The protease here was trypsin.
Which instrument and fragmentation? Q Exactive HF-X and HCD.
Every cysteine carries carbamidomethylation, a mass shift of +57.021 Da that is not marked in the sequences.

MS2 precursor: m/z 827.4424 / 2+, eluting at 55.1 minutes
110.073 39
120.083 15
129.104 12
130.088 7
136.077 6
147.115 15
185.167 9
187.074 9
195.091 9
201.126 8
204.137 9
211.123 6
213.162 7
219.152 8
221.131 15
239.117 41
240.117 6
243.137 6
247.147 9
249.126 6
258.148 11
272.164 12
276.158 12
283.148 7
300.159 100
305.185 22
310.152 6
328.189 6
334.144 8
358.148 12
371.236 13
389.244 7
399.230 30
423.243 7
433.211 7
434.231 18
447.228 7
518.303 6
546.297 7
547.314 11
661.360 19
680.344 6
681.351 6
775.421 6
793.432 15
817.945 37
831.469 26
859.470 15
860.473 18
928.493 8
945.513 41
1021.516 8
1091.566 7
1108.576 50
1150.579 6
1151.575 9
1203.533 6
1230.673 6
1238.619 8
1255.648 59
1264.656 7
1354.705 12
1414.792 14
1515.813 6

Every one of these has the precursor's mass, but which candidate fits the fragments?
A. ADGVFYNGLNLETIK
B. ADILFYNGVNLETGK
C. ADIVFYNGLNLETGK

Choice C (ADIVFYNGLNLETGK). Matched fragment ions of the b and y series: 2 for A, 9 for B and 14 for C.

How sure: 99%
Ions assigned: immonium F (120.083), y1-H2O (129.104), y1-NH3 (130.088), immonium Y (136.077), y1 (147.115), int IV-CO (185.167), b2 (187.074), y2 (204.137), int IV (213.162), int VF-CO (219.152), int LE (243.137), int VF (247.147), a3 (272.164), b3 (300.159), y3 (305.185), int DIV (328.189), a4 (371.236), b4 (399.230), y4 (434.231), a5 (518.303), b5 (546.297), y5 (547.314), y6 (661.360), y8 (831.469), y9-NH3 (928.493), y9 (945.513), y10 (1108.576), y11-NH3 (1238.619), y11 (1255.648)
Apparently also in the isolation window: HTALEQLPMELIEK/2 at m/z 826.45, with b2 (239.117), y2 (276.158), b3 (310.152), y3 (389.244), b4 (423.243), b6 (680.344), b7 (793.432), y7 (859.470)